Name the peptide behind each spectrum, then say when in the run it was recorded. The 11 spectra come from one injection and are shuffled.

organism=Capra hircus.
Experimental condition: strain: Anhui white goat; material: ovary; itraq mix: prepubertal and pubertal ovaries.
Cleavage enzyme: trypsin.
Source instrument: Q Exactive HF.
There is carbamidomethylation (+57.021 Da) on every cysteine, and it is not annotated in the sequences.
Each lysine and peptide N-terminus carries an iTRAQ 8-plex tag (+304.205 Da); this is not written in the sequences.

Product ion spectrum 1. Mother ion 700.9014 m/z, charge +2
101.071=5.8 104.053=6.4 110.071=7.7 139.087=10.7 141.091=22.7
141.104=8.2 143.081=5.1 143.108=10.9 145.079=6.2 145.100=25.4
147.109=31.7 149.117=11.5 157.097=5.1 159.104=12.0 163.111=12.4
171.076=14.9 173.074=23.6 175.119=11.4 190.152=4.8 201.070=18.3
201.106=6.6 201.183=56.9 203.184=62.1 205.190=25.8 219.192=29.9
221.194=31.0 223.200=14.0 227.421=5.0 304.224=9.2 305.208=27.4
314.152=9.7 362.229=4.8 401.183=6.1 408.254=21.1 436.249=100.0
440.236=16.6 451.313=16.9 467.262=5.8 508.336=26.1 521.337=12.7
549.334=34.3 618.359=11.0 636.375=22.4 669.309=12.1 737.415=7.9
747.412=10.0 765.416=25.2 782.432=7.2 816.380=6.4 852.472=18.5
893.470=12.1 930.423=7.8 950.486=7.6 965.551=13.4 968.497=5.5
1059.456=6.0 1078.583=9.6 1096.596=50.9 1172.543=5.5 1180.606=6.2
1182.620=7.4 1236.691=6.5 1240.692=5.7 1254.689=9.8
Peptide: MLSEQGK (98%)
Fragment matches:
101.071 Q immonium
104.053 M immonium
305.208 whole tag
408.254 a(1)
436.249 b(1)
451.313 y(1)
508.336 y(2)
521.337 a(2)
549.334 b(2)
618.359 b(3)-H2O
636.375 b(3)
737.415 a(4)
747.412 b(4)-H2O
765.416 b(4)
852.472 y(5)
893.470 b(5)
950.486 b(6)
965.551 y(6)
Eluted at 29.6 min

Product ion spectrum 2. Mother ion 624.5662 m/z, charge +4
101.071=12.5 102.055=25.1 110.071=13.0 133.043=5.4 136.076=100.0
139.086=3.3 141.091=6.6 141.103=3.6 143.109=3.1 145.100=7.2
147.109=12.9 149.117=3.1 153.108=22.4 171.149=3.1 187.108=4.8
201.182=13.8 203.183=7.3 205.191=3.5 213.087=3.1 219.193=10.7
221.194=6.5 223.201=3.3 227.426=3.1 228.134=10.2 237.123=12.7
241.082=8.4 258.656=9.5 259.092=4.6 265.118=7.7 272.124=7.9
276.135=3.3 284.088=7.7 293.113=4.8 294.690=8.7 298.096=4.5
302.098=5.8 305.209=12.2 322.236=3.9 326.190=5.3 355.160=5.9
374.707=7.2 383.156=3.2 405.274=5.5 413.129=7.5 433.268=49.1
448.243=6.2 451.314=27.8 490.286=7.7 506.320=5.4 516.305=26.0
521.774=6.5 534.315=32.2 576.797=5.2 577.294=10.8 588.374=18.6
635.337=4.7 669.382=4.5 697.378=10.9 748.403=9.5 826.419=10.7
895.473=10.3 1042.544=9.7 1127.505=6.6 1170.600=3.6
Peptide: QTYEEGDVVQFFCHK (99%)
Fragment matches:
101.071 Q immonium
102.055 E immonium
110.071 H immonium
133.043 C(cam) immonium
136.076 Y immonium
228.134 internal-VQ
237.123 internal-TY-CO
241.082 internal-EE-H2O
259.092 internal-EE
265.118 internal-TY
272.124 internal-GDV
276.135 internal-QF
284.088 internal-EGD-H2O
293.113 internal-YE
294.690 y(2) 2+
298.096 internal-CH
302.098 internal-EGD
305.209 whole tag
374.707 y(3) 2+
405.274 a(1)
433.268 b(1)
448.243 y(4) 2+
451.314 y(1)
506.320 a(2)
516.305 b(2)-H2O
521.774 y(5) 2+
534.315 b(2)
577.294 y(6)-NH3 2+
588.374 y(2)
635.337 y(7) 2+
669.382 a(3)
697.378 b(3)
748.403 y(3)
826.419 b(4)
895.473 y(4)
1042.544 y(5)
1127.505 b(7)
1170.600 y(6)
Eluted at 45.7 min

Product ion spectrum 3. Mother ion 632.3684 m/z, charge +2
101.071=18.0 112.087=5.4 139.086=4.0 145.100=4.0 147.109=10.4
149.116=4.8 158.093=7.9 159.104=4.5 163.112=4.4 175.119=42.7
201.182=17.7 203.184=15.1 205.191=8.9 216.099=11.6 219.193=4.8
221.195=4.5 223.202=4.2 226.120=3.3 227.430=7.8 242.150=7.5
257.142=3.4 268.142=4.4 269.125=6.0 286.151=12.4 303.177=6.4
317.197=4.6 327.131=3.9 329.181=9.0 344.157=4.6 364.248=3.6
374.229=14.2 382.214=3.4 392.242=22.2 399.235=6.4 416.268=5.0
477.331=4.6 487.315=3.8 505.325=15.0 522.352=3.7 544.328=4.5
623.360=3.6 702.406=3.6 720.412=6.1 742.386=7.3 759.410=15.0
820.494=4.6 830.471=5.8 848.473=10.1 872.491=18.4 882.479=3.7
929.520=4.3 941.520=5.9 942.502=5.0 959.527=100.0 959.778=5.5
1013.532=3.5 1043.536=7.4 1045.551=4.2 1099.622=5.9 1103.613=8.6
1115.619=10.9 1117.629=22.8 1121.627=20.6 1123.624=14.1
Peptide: SLQSQLQR (98%)
Fragment matches:
101.071 Q immonium
112.087 R-NH3 immonium
158.093 y(1)-NH3
175.119 y(1)
286.151 y(2)-NH3
303.177 y(2)
329.181 internal-LQS
344.157 internal-QSQ
364.248 a(1)
392.242 b(1)
399.235 y(3)-NH3
416.268 y(3)
477.331 a(2)
487.315 b(2)-H2O
505.325 b(2)
544.328 y(4)
623.360 precursor-H2O 2+
702.406 b(4)-H2O
720.412 b(4)
742.386 y(6)-NH3
759.410 y(6)
830.471 b(5)-H2O
848.473 b(5)
872.491 y(7)
Eluted at 28.3 min

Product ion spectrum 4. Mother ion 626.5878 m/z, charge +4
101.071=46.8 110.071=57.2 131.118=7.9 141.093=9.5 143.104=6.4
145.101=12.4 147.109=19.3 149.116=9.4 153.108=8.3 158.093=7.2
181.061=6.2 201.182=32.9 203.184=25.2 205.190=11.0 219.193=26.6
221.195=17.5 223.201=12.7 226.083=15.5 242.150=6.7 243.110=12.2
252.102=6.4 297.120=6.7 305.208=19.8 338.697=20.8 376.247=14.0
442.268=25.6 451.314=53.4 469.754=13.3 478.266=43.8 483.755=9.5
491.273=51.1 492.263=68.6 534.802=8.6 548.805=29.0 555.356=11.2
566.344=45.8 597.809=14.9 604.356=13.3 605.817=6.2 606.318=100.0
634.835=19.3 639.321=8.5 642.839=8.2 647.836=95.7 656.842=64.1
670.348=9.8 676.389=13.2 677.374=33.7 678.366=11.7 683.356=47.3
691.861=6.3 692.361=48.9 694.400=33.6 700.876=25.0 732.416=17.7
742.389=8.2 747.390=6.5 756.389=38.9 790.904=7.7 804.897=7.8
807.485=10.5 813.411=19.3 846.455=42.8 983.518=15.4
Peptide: ADLQNHLDTAQNALQDK (99%)
Fragment matches:
101.071 Q immonium
110.071 H immonium
242.150 internal-LQ
243.110 internal-QN
338.697 y(3)-H2O 2+
376.247 b(1)
451.314 y(1)
483.755 b(6)-NH3 2+
491.273 b(2)
492.263 b(6) 2+
548.805 b(7) 2+
566.344 y(2)
597.809 b(8)-NH3 2+
604.356 b(3)
606.318 b(8) 2+
647.836 b(9)-H2O 2+
656.842 b(9) 2+
676.389 y(3)-H2O
677.374 y(3)-NH3
683.356 b(10)-H2O 2+
692.361 b(10) 2+
694.400 y(3)
732.416 b(4)
747.390 b(11)-H2O 2+
756.389 b(11) 2+
804.897 b(12)-NH3 2+
807.485 y(4)
813.411 b(12) 2+
846.455 b(5)
983.518 b(6)
Eluted at 36.7 min

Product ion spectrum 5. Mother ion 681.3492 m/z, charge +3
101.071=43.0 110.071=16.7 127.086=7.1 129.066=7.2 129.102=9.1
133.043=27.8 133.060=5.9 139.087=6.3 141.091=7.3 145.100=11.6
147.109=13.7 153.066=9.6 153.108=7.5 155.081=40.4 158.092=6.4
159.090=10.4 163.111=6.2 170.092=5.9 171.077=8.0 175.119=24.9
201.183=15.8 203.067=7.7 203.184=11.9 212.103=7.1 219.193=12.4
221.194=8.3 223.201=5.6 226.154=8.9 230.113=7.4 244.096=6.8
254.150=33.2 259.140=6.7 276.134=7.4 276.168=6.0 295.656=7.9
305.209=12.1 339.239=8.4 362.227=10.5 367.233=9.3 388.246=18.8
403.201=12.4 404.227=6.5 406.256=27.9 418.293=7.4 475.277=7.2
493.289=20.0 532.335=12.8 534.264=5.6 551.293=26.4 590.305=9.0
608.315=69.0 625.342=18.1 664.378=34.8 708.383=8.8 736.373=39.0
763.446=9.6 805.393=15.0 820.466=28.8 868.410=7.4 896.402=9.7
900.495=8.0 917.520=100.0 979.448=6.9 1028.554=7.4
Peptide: TSDQCTQPGVIFQTR (99%)
Fragment matches:
101.071 Q immonium
127.086 internal-PG-CO
133.043 C(cam) immonium
155.081 internal-PG
158.092 y(1)-NH3
175.119 y(1)
203.067 internal-SD
212.103 internal-TQ-H2O
230.113 internal-TQ
254.150 internal-PGV
259.140 y(2)-NH3
276.134 internal-FQ
276.168 y(2)
367.233 internal-PGVI
404.227 y(3)
406.256 b(1)
475.277 b(2)-H2O
493.289 b(2)
534.264 y(4)-NH3
551.293 y(4)
590.305 b(3)-H2O
608.315 b(3)
664.378 y(5)
708.383 a(4)
736.373 b(4)
763.446 y(6)
820.466 y(7)
868.410 a(5)
896.402 b(5)
900.495 y(8)-NH3
917.520 y(8)
979.448 b(6)-H2O
1028.554 y(9)-NH3
Eluted at 37.4 min

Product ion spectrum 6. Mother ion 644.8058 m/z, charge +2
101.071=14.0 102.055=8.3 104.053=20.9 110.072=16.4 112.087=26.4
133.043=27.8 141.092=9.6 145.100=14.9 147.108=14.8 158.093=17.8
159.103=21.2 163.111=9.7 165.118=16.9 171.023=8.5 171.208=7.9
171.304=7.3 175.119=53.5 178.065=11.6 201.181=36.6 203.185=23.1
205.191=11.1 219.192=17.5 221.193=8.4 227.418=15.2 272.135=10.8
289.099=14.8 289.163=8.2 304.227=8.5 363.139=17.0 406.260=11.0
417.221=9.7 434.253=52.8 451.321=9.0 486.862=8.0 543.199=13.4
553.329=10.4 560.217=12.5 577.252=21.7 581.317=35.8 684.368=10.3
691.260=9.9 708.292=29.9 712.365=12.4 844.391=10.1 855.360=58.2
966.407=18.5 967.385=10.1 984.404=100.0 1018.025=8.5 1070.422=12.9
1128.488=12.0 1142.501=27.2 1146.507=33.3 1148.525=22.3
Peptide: EFMCQNR (99%)
Fragment matches:
101.071 Q immonium
102.055 E immonium
104.053 M immonium
112.087 R-NH3 immonium
133.043 C(cam) immonium
158.093 y(1)-NH3
175.119 y(1)
272.135 y(2)-NH3
289.163 y(2)
406.260 a(1)
417.221 y(3)
434.253 b(1)
553.329 a(2)
560.217 y(4)-NH3
577.252 y(4)
581.317 b(2)
684.368 a(3)
691.260 y(5)-NH3
708.292 y(5)
712.365 b(3)
855.360 y(6)
Eluted at 28.4 min

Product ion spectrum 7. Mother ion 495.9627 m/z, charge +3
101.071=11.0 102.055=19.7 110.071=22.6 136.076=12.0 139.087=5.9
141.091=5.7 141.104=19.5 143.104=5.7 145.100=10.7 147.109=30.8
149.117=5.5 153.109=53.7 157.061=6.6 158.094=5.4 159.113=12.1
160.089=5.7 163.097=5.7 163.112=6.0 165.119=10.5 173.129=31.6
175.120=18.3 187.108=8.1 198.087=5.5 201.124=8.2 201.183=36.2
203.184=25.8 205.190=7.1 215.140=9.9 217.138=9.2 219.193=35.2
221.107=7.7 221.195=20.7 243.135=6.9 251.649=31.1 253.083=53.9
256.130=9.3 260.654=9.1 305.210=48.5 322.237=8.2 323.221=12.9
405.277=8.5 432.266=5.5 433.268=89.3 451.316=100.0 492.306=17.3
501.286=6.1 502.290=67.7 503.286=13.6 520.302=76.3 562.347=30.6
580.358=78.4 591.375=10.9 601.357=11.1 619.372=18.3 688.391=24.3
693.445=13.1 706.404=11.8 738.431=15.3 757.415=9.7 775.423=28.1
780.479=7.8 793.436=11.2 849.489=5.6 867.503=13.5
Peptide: QSVSSLEK (99%)
Fragment matches:
101.071 Q immonium
102.055 E immonium
159.113 internal-SV-CO
173.129 internal-SL-CO
187.108 internal-SV
201.124 internal-SL
215.140 internal-LE-CO
243.135 internal-LE
305.210 whole tag
405.277 a(1)
433.268 b(1)
451.316 y(1)
492.306 a(2)
502.290 b(2)-H2O
520.302 b(2)
562.347 y(2)-H2O
580.358 y(2)
591.375 a(3)
601.357 b(3)-H2O
619.372 b(3)
688.391 b(4)-H2O
693.445 y(3)
706.404 b(4)
775.423 b(5)-H2O
780.479 y(4)
793.436 b(5)
849.489 y(5)-H2O
867.503 y(5)
Eluted at 27.0 min

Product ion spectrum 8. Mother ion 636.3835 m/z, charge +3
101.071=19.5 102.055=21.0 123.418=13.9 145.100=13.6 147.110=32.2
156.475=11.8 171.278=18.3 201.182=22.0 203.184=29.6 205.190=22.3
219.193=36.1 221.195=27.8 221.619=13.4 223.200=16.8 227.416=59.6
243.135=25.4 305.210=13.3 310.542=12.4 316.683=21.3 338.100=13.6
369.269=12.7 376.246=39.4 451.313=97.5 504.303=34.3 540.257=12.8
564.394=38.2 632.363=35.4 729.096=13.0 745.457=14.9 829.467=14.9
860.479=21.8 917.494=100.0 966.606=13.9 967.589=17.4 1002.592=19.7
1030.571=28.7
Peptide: AQQLDGLLEALK (99%)
Fragment matches:
101.071 Q immonium
102.055 E immonium
305.210 whole tag
376.246 b(1)
451.313 y(1)
504.303 b(2)
564.394 y(2)
632.363 b(3)
745.457 b(4)
860.479 b(5)
917.494 b(6)
1030.571 b(7)
Eluted at 57.0 min

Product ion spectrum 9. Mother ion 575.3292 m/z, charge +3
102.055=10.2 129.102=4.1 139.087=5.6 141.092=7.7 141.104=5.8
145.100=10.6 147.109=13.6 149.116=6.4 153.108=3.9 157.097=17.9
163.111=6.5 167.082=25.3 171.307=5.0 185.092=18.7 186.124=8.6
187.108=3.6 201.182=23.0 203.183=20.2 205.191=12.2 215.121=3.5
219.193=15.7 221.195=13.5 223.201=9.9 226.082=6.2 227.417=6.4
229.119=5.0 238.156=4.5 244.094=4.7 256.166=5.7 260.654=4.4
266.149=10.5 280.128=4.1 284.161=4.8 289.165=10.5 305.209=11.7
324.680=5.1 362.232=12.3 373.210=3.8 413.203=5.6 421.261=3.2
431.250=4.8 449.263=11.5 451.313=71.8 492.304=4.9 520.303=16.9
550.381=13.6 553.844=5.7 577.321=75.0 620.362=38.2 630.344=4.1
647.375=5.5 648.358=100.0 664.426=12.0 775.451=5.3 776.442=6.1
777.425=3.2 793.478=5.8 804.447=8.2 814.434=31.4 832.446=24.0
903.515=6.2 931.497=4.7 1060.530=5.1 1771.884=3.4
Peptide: GSAGAPSVENVK (99%)
Fragment matches:
102.055 E immonium
157.097 internal-PS-CO
167.082 internal-PS-H2O
185.092 internal-PS
187.108 internal-SV
229.119 internal-VE
266.149 internal-PSV-H2O
284.161 internal-PSV
305.209 whole tag
362.232 b(1)
413.203 internal-PSVE
421.261 a(2)
431.250 b(2)-H2O
449.263 b(2)
451.313 y(1)
492.304 a(3)
520.303 b(3)
550.381 y(2)
577.321 b(4)
620.362 a(5)
630.344 b(5)-H2O
648.358 b(5)
664.426 y(3)
775.451 y(4)-H2O
776.442 y(4)-NH3
793.478 y(4)
804.447 a(7)
814.434 b(7)-H2O
832.446 b(7)
903.515 a(8)
931.497 b(8)
Eluted at 29.0 min

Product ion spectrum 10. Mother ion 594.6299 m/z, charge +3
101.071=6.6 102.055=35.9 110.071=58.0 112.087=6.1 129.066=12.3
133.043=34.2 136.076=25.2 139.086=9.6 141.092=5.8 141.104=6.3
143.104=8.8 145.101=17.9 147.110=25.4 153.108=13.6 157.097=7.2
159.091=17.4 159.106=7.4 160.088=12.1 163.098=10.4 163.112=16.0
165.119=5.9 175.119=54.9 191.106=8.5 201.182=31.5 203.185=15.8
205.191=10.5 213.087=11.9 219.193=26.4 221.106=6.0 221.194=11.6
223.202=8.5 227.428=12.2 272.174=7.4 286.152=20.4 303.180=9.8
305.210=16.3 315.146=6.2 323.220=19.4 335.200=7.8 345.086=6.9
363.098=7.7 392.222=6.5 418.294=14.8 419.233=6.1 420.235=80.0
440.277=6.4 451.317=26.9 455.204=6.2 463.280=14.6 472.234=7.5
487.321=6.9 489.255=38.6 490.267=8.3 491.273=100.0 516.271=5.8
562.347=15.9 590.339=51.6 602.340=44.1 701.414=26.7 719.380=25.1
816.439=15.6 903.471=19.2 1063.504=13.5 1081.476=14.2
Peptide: DAVECSDVIWQR (99%)
Fragment matches:
101.071 Q immonium
102.055 E immonium
112.087 R-NH3 immonium
133.043 C(cam) immonium
159.091 W immonium
175.119 y(1)
286.152 y(2)-NH3
303.180 y(2)
305.210 whole tag
315.146 internal-WQ
345.086 internal-CSD-H2O
363.098 internal-CSD
420.235 b(1)
463.280 a(2)
472.234 y(3)-NH3
489.255 y(3)
491.273 b(2)
562.347 a(3)
590.339 b(3)
602.340 y(4)
701.414 y(5)
719.380 b(4)
816.439 y(6)
903.471 y(7)
1063.504 y(8)
1081.476 b(7)
Eluted at 39.6 min

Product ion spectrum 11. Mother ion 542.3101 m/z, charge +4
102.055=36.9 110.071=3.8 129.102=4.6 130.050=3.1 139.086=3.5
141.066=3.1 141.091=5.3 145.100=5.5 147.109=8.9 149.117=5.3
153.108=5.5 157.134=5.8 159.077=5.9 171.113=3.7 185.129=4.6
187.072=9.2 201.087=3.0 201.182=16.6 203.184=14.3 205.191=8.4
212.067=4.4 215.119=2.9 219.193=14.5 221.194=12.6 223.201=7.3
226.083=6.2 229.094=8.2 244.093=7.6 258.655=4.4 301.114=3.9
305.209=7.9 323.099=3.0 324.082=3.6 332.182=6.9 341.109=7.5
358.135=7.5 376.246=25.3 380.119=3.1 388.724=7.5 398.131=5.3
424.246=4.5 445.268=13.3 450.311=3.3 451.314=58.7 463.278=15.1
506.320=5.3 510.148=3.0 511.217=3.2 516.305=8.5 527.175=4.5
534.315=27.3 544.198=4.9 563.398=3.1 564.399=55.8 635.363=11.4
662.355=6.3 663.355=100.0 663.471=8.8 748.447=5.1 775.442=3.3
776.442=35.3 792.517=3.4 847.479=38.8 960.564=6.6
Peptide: ASAELALGENNEVLK (99%)
Fragment matches:
102.055 E immonium
141.066 internal-SA-H2O
157.134 internal-LA-CO
159.077 internal-SA
171.113 internal-LG
185.129 internal-LA
187.072 internal-GE
201.087 internal-AE
226.083 internal-EN-H2O
229.094 internal-NN
244.093 internal-EN
301.114 internal-GEN
305.209 whole tag
358.135 internal-ENN
376.246 b(1)
445.268 b(2)-H2O
451.314 y(1)
463.278 b(2)
506.320 a(3)
516.305 b(3)-H2O
534.315 b(3)
564.399 y(2)
635.363 a(4)
663.355 b(4)
663.471 y(3)
748.447 a(5)
776.442 b(5)
792.517 y(4)
847.479 b(6)
960.564 b(7)
Eluted at 42.3 min